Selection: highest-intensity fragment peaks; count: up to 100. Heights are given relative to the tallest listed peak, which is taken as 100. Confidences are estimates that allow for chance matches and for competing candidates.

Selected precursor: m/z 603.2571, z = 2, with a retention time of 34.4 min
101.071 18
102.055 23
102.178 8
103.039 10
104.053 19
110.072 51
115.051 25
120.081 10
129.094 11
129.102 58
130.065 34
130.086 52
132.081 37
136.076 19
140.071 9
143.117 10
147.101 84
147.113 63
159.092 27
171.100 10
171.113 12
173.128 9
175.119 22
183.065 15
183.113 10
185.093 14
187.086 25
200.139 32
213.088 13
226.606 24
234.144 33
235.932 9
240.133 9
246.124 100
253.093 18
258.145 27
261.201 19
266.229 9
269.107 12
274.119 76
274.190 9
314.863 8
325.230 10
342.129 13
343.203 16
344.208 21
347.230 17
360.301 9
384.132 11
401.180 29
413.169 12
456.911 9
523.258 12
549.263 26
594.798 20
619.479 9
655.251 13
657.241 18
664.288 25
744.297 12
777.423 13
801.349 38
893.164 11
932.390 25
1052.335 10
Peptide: SWMHDSWEK - 0.99
Formula: C54H72N14O16S | Theoretical neutral mass: 1204.4971 Da | Precursor mass error: +2.1 ppm | Explained intensity: 46% | Bonds covered: 5 of 8 | Protein: Uncharacterized protein (CHLRE_09g392282v5, A0A2K3DE97) | Neutral mass: 1204.500 Da | Order not shown by the fragments: S1-W2, S6-E8
Fragment ions:
Imm-E 102.055
Imm-M 104.053
Imm-H 110.072
y1-H2O 129.102
y1-NH3 130.086
y1 147.113
Imm-W 159.092
a2 246.124
y2-H2O 258.145
b2 274.119
int MHD 384.132
y6^2 401.180
y4 549.263
b5 657.241
y5 664.288
y6 801.349
y7 932.390

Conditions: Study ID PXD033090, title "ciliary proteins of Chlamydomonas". This sample is of Chlamydomonas reinhardtii origin. The sample: strain: 21gr (CC-1690, mt+); genotype: wild type; material: cilia. Proteolysis: trypsin. Instrument: Q Exactive HF, HCD.